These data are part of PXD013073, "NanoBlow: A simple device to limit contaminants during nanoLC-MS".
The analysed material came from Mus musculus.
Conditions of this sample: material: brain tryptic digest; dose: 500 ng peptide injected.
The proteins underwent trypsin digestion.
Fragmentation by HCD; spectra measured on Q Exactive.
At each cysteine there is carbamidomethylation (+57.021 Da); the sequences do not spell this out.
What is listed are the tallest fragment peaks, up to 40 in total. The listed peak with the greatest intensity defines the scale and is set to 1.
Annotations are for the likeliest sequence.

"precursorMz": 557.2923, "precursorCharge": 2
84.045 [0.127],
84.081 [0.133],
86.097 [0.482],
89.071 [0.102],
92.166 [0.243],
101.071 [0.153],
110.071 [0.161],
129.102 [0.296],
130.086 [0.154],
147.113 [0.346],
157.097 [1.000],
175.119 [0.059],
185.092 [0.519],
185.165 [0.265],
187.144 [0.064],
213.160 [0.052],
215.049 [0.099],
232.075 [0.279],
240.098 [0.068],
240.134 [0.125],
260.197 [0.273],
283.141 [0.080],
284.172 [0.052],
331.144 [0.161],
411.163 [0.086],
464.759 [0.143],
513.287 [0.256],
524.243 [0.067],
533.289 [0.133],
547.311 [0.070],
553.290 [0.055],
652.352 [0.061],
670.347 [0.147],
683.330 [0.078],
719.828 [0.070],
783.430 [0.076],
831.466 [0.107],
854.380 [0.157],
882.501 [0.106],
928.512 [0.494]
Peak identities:
m/z 147.11: y1
m/z 260.20: y2
m/z 533.29: y5
m/z 670.35: y6
m/z 783.43: y7
m/z 882.50: y8
m/z 232.08: b2
m/z 331.14: b3
m/z 854.38: b8
m/z 129.10: y1-H2O
m/z 130.09: y1-NH3
m/z 652.35: y6-H2O
m/z 411.16: internal-HGTD
m/z 84.08: imm. K-NH3
m/z 86.10: imm. L/I
m/z 110.07: imm. H
Candidate: ACVIHGTDLK [99%]
Molecular formula: C47H80N14O15S; Calculated mass: 1112.5648 Da; Intensity explained: 41%; Backbone bonds with an ion: 6 of 9; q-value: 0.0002; Source protein: Sodium/potassium-transporting ATPase subunit alpha-3 (Atp1a3, Q6PIC6); Precursor neutral mass: 1112.570 Da; Stretches of unproven order: A1-C2, G6-D8